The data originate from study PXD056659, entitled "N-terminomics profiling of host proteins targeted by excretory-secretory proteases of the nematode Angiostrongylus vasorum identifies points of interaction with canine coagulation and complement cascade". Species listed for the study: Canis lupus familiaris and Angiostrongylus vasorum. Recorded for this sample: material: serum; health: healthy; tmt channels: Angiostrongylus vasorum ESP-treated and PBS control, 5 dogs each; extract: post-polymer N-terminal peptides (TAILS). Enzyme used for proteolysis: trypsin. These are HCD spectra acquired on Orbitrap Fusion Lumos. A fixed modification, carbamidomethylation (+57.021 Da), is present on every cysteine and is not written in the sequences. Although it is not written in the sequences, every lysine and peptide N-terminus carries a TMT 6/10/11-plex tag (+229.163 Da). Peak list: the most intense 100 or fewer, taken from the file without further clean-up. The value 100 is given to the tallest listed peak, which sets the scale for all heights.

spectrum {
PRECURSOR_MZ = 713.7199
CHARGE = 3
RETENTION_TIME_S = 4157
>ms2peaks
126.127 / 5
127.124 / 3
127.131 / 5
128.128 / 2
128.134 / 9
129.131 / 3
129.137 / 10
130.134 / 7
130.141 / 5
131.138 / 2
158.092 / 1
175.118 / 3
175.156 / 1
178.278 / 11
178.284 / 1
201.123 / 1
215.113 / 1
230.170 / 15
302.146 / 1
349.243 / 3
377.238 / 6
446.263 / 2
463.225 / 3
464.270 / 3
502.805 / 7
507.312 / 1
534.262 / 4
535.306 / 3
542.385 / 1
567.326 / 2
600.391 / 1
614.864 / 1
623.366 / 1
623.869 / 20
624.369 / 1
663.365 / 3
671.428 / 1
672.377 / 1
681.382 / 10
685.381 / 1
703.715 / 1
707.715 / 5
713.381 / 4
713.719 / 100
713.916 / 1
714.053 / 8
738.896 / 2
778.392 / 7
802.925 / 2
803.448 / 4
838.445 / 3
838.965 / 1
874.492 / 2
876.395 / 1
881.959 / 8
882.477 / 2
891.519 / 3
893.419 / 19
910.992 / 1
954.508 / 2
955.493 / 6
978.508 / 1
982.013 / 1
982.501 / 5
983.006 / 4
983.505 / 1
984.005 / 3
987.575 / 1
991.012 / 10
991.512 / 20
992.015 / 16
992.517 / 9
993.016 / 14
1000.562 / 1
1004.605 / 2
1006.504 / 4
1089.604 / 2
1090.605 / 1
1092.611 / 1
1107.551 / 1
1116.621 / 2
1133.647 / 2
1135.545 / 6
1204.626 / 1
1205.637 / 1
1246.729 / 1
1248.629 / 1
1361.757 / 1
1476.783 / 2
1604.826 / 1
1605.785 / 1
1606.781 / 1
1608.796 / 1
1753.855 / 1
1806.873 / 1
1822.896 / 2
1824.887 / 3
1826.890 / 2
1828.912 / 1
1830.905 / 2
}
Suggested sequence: FSAQDDIEIKASGSGR, very high
Formula: C86[13C]8H153N23[15N]2O31
Share of listed intensity explained: 72%
Bond coverage: 15 of 15
Ions assigned: 126.127 (reporter) | 127.124 (reporter) | 127.131 (reporter) | 128.128 (reporter) | 128.134 (reporter) | 129.131 (reporter) | 129.137 (reporter) | 130.134 (reporter) | 130.141 (reporter) | 131.138 (reporter) | 158.092 (y1-NH3+) | 175.118 (y1+) | 215.113 (y2-NH3+) | 230.170 (whole tag) | 302.146 (y3-NH3+) | 349.243 (a1+) | 377.238 (b1+) | 446.263 (y7++) | 463.225 (y5+) | 464.270 (b2+) | 502.805 (y8++) | 507.312 (a3+) | 534.262 (y6+) | 535.306 (b3+) | 542.385 (internal IKA) | 567.326 (y9++) | 600.391 (internal EIK) | 614.864 (y10-H2O++) | 623.869 (y10++) | 624.369 (y10++ isotope) | 663.365 (b4+) | 671.428 (internal EIKA) | 672.377 (y11-H2O++) | 681.382 (y11++) | 707.715 (p-H2O+++) | 713.719 (p+++) | 714.053 (p+++ isotope) | 738.896 (y12++) | 778.392 (b5+) | 802.925 (y13++) | 803.448 (b10++) | 838.445 (y14++) | 838.965 (b11++) | 874.492 (y7-NH3+) | 876.395 (b6-NH3+) | 881.959 (y15++) | 882.477 (b12++) | 891.519 (y7+) | 893.419 (b6+) | 910.992 (b13++) | 954.508 (b14++) | 978.508 (a7+) | 987.575 (y8-NH3+) | 1004.605 (y8+) | 1006.504 (b7+) | 1107.551 (a8+) | 1116.621 (y9-NH3+) | 1133.647 (y9+) | 1135.545 (b8+) | 1246.729 (y10+) | 1248.629 (b9+) | 1361.757 (y11+) | 1476.783 (y12+)